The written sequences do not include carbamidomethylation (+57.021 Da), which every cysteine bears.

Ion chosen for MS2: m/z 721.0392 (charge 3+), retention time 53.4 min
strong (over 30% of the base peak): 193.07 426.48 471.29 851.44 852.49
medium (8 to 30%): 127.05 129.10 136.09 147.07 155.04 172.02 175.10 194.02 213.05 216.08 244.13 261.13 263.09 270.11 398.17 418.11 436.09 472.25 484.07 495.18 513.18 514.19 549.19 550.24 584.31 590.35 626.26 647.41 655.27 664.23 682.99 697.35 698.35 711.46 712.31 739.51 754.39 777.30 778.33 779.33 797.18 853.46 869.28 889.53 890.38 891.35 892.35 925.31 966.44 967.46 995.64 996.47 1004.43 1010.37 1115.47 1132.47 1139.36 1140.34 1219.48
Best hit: GNPDGQDIANGGVDPGLLPAKR, 0.99
Modifications: none | Intensity explained: 47% | Cleavages seen: 14 of 21 | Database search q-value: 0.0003 | Observed mass: 2160.096 Da | Order not fixed by the main ion series: G1-N2, P3-D4, G5-D7, P19-K21
Assignments:
y_1	175.10
y_4	471.29
y_5	584.31
y_6	697.35
y_7	754.39
y_8	851.44
y_8²⁺	426.48
y_9	966.44
y_12²⁺	590.35
y_13²⁺	647.41
y_14²⁺	682.99
y_15²⁺	739.51
y_18²⁺	889.53
y_20²⁺	995.64
y_20³⁺	664.23
b_2	172.02
b_12²⁺	549.19
b_8 or y_16²⁺	797.18
y_4 isotope	472.25
y_8 isotope	852.49
y_9 isotope	967.46

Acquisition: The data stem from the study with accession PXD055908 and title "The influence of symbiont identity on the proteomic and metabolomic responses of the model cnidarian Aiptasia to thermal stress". The sample was prepared from Exaiptasia diaphana. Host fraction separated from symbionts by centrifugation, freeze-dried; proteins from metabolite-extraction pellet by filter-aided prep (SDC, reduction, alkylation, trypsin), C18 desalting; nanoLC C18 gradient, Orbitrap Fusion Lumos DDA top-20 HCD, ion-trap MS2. The sample: material: host tissue fraction (symbionts removed). Proteolysis: trypsin. Fragment spectra were generated by HCD and measured on Orbitrap Fusion Lumos. Fragment m/z values are accurate only to about 0.5.